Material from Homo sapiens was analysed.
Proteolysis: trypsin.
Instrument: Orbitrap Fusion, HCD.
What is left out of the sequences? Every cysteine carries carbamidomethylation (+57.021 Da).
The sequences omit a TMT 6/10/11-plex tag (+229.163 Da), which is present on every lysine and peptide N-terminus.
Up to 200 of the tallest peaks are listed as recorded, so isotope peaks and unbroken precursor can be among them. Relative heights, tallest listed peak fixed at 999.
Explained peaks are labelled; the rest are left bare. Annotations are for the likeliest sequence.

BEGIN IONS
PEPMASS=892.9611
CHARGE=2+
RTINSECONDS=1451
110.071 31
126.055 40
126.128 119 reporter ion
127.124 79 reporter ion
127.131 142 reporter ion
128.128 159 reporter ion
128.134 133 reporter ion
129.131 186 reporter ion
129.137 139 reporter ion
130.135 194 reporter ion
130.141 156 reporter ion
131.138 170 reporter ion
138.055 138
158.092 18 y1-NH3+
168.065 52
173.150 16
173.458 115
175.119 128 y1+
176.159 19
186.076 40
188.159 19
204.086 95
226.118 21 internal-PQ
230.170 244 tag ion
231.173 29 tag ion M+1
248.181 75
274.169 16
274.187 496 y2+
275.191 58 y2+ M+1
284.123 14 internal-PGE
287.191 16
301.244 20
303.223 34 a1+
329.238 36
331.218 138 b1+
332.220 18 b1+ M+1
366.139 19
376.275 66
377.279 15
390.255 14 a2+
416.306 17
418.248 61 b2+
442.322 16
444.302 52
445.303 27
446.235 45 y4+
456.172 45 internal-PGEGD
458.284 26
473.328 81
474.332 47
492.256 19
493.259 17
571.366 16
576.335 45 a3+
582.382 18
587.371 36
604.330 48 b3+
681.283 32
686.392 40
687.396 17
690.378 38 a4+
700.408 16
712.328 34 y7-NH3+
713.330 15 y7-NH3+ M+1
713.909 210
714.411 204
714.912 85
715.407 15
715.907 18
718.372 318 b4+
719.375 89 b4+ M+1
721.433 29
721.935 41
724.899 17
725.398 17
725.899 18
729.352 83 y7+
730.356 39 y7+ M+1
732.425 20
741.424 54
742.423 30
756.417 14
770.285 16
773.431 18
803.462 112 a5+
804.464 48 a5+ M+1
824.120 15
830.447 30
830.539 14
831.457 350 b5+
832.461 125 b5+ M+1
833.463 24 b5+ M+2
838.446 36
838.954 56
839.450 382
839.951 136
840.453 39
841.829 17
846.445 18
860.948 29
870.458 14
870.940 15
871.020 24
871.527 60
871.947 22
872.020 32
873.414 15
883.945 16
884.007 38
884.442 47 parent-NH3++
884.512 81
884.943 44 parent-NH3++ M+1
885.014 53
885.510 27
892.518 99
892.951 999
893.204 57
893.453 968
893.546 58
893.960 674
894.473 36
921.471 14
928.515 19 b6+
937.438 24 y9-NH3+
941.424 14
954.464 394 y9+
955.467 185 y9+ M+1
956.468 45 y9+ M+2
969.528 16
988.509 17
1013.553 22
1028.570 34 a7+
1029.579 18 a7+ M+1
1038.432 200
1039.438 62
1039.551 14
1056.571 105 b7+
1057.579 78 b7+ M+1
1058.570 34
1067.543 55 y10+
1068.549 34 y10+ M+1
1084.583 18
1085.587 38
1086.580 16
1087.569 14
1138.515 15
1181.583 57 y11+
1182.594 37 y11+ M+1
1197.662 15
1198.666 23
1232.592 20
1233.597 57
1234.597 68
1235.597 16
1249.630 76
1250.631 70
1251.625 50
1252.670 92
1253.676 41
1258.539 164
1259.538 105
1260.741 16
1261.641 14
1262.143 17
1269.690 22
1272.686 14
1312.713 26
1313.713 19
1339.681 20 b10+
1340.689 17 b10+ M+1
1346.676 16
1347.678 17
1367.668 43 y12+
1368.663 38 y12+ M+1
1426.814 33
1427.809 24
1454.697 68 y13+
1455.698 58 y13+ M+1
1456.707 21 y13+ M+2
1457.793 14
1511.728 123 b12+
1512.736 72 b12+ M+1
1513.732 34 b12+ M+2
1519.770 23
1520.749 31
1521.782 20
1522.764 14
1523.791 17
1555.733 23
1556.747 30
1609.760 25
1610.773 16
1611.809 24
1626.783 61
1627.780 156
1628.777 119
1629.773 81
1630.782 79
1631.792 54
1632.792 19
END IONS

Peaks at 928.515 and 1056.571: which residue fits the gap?
Between the peaks lies a gap of 128.056, matching glutamine (Q), for which the residue mass is 128.059.

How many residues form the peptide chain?
Length: 14 residues.

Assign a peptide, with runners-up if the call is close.
TSWNIPQPGEGDVR
ID confidence: 99%